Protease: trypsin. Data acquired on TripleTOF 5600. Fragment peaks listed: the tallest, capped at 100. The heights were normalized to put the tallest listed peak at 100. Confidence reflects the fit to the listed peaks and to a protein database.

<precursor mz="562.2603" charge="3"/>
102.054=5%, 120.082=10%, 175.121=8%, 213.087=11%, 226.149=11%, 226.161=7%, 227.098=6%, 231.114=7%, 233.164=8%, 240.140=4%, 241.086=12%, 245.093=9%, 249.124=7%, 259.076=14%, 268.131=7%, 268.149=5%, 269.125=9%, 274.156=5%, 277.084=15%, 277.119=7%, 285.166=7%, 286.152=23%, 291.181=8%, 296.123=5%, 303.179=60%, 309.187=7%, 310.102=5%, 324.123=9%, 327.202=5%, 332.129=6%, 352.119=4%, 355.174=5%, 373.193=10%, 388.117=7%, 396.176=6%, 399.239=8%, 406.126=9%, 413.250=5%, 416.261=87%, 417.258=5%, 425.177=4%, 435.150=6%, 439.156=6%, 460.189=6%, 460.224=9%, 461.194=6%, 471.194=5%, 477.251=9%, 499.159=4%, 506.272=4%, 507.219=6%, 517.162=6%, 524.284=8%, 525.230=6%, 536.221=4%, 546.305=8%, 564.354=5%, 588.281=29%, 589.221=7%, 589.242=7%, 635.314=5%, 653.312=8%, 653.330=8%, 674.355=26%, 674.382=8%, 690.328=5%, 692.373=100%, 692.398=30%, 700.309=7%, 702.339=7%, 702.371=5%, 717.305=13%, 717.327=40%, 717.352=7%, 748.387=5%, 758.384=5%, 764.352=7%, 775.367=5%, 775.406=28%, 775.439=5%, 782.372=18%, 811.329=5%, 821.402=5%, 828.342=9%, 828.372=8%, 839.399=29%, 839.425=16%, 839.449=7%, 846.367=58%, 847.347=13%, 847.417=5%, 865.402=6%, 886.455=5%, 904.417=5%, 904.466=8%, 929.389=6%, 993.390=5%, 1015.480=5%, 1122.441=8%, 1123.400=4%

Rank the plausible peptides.
KPM[Oxidation]SQEEM[Oxidation]EFIQR - 0.99

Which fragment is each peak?
imm E 102.054
imm F 120.082
y1 175.121
internal-EF-28 249.124
internal-EM[Oxidation]-18 259.076
internal-EM[Oxidation] 277.084
internal-EF 277.119
y2-18 285.166
y2-17 286.152
y2 303.179
internal-PM[Oxidation]S 332.129
b3-18 355.174
b3 373.193
internal-EEM[Oxidation]-18 388.117
y3-17 399.239
internal-EEM[Oxidation] 406.126
y3 416.261
internal-PM[Oxidation]SQ 460.189
b4 460.224
b5-64 524.284
y4-17 546.305
b5 588.281
b6-64 653.330
y5-18 674.355
y5 692.373
b6-17 700.309
b6 717.327
y6-64 775.406
b7-64 782.372
y6-18 821.402
b7-18 828.342
y6 839.399
b7 846.367
b8 993.390
b9 1122.441

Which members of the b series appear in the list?
b3, b4, b5, b6, b7, b8 and b9.

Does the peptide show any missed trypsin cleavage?
None present.

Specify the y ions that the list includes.
y1, y2, y3, y5 and y6.

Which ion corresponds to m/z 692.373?
For m/z 692.373, the assignment is y5: the last 5 residues (EFIQR), charge 1+.